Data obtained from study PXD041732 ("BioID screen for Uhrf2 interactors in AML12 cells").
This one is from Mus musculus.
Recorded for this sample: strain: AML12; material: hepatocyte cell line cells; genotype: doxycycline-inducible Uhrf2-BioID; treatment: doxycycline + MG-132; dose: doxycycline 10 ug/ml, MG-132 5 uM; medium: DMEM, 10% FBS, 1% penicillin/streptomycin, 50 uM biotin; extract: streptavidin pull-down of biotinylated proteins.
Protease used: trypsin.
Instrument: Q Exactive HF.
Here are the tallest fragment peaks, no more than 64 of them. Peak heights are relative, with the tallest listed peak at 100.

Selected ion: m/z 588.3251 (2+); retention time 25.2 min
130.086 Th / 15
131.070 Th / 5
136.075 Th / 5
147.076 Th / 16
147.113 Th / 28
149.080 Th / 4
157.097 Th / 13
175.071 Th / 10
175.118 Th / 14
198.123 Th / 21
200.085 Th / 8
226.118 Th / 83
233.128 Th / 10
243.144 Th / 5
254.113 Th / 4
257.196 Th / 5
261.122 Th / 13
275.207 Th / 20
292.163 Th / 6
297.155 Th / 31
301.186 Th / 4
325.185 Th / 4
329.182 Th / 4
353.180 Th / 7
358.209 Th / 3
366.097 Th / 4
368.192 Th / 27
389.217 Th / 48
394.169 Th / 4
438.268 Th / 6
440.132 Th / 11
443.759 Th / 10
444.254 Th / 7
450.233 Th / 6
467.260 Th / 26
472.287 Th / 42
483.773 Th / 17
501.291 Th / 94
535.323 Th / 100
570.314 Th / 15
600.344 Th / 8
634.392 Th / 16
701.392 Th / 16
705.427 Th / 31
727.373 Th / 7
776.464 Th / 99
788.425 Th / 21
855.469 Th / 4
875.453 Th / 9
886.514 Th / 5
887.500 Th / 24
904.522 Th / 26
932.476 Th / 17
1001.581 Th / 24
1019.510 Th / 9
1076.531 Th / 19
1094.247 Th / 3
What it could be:
1. SSPQAAVPYKK | 99%
Mods: none; Calculated monoisotopic mass: 1174.6346 Da; Precursor mass error: +0.9 ppm; Backbone bonds with an ion: 9 of 10; Source protein: Activity-dependent neuroprotector homeobox protein (Adnp, Q9Z103); Taxon: Mus musculus; Observed mass: 1174.636 Da
Peak assignments:
535.323 → y4
776.464 → y7
501.291 → y9²⁺
226.118 → int. PQ
389.217 → int. PYK
297.155 → int. PQA
705.427 → y6
147.113 → y1
368.192 → int. PQAA
467.260 → int. PQAAV
904.522 → y8
887.500 → y8-NH3
1001.581 → y9
198.123 → int. PQ-CO
275.207 → y2
147.076 → a2
634.392 → y5
130.086 → y1-NH3
261.122 → int. PY
233.128 → int. PY-CO
175.071 → b2
444.254 → y8-NH3²⁺
438.268 → y3
292.163 → int. YK
136.075 → imm(Y)
257.196 → y2-H2O
254.113 → b3-H2O